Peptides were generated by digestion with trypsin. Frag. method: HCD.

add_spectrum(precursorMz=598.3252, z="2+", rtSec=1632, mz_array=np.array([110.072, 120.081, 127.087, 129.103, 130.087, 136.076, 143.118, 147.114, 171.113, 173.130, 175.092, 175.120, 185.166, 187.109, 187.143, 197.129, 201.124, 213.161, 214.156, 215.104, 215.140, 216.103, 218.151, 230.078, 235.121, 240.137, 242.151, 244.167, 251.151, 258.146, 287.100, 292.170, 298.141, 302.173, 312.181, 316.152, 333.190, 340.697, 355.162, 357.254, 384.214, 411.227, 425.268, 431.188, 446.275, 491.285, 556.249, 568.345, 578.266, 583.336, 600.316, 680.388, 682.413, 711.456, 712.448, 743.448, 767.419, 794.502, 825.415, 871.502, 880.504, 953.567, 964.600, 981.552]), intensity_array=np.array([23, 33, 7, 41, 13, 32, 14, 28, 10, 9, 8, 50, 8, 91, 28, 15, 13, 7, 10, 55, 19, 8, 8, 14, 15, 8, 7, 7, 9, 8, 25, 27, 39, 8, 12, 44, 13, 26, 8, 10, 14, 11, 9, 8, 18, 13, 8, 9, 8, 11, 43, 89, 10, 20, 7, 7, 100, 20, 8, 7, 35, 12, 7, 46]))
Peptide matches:
* DVTISPHISAR | 99%
PTMs: none | Theoretical neutral mass: 1194.6357 Da | Error: +0.1 ppm | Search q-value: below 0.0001 | Neutral mass: 1194.636 Da | Residues whose order the peaks leave open: D1-V2, S9-A10
Peak identities: y7 767.419, a2 187.109, y6 680.388, b2 215.104, y1 175.120, y9 981.552, b3 316.152, b3-H2O 298.141, y8 880.504, int(TI-CO) 187.143, y5++ 292.170, y6++ 340.697, imm H 110.072, int(TI) 215.140, y4 446.275, int(PH) 235.121, int(TI-H2O) 197.129, y7++ 384.214, int(VT) 201.124, y3 333.190, y9++ 491.285, y5 583.336, b4-H2O 411.227, int(VT-CO) 173.130, int(HI) 251.151, int(TIS) 302.173